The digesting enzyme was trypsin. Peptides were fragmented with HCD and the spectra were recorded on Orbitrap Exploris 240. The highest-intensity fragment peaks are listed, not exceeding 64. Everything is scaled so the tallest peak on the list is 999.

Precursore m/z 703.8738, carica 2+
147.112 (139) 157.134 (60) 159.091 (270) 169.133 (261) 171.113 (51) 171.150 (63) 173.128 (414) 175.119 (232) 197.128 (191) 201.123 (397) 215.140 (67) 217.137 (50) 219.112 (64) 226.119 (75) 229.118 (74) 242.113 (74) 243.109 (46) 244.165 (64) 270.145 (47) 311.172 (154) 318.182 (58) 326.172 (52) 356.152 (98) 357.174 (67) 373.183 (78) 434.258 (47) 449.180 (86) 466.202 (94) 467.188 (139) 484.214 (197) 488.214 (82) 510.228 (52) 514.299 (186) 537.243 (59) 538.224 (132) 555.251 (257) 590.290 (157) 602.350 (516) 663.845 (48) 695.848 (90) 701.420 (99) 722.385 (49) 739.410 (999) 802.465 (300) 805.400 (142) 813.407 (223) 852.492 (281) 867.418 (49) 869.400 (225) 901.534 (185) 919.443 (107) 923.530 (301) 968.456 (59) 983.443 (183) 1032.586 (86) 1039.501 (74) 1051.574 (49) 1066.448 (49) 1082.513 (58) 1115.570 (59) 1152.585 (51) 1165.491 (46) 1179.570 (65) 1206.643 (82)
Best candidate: [Formyl]-VNNQALPQPIER (75%)
Observed mass: 1405.733 Da
Interpreted peaks: y1 = 175.119, y4 = 514.299, y6 = 739.410, y7 = 852.492, y8 = 923.530, b2 = 242.113, b3 = 356.152, b4 = 484.214, b5 = 555.251, y6-NH3 = 722.385, b4-H2O = 466.202, b4-NH3 = 467.188, b5-H2O = 537.243, b5-NH3 = 538.224